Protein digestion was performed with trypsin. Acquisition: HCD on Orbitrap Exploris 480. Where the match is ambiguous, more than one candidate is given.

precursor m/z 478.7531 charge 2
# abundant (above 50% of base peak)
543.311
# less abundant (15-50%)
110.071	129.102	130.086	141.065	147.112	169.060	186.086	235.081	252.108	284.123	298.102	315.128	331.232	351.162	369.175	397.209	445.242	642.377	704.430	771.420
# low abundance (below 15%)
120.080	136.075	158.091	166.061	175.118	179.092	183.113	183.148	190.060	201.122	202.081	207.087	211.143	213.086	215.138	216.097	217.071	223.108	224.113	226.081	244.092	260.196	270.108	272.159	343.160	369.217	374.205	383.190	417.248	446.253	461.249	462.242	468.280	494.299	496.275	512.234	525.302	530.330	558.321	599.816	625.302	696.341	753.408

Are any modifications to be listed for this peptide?
None to report.

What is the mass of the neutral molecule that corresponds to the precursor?
Applying (m/z − 1.00728) × 2 yields 955.492 Da.

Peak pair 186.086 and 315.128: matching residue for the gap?
Gap 129.042: glutamate (E), residue mass 129.043.

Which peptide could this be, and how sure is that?
1) ANEVPDAIK	99%

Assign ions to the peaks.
{"y1-H2O": 129.102, "y1-NH3": 130.086, "y1": 147.112, "a2": 158.091, "b2-NH3": 169.060, "b2": 186.086, "int PD": 213.086, "int NE-CO": 216.097, "int NE-H2O": 226.081, "int NE": 244.092, "y2": 260.196, "y5²⁺": 272.159, "int PDA": 284.123, "b3-NH3": 298.102, "b3": 315.128, "y3": 331.232, "int NEV": 343.160, "int VPDA": 383.190, "int PDAI": 397.209, "y5-H2O": 525.302, "y5": 543.311, "y6": 642.377, "y7-H2O": 753.408, "y7": 771.420}
Probable second peptide in the scan: NHPLYALK, 2+, precursor 478.27. Ions: b2 252.108, b4 462.242, b5 625.302, b6 696.341, y6 704.430